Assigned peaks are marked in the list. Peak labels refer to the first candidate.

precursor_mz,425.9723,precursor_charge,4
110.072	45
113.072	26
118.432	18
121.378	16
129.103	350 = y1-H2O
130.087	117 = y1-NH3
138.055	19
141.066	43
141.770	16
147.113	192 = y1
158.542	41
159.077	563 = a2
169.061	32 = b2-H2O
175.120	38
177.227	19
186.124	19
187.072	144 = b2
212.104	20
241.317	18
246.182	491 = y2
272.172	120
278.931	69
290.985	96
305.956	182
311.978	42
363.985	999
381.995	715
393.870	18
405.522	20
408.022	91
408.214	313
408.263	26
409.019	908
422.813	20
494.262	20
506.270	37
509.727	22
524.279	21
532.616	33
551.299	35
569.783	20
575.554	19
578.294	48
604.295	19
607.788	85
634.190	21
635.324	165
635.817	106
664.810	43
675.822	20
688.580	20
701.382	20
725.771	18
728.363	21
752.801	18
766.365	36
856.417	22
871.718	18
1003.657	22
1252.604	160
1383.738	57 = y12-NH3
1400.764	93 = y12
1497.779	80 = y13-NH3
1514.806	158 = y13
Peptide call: DANGNKQQINRTDVK
Reliability: probable
Modified residues: none | Molecular formula: C68H117N25O26 | Monoisotopic mass: 1699.8602 Da | Explained intensity: 31% | Backbone bonds with an ion: 4 of 14 | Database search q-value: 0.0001 | Protein: Uncharacterized lipoprotein YgdI (ygdI, P65292) | Residues: 54-68 | Organism: Escherichia coli | Stretches of unproven order: D1-A2, G4-D13

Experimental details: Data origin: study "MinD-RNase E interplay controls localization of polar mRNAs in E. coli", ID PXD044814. Biological source: Escherichia coli. Minicells purified and lysed; anti-GFP pull-down of MS2-GFP-bound mRNA-protein complexes; on-bead trypsin digestion, C18 stage tips; nano-UPLC (Easy-nLC1000) 240-min gradient on Q Exactive Plus, HCD; MaxQuant/Perseus analysis. Sample conditions: strain: chi1488 (minicell-producing); material: minicells (cell poles); extract: anti-GFP pull-down of MS2-GFP-bound RNA, on-bead tryptic digest. Proteolysis was carried out with trypsin. Run on Q Exactive Plus. Note that fragments of known charge are reported as if singly charged.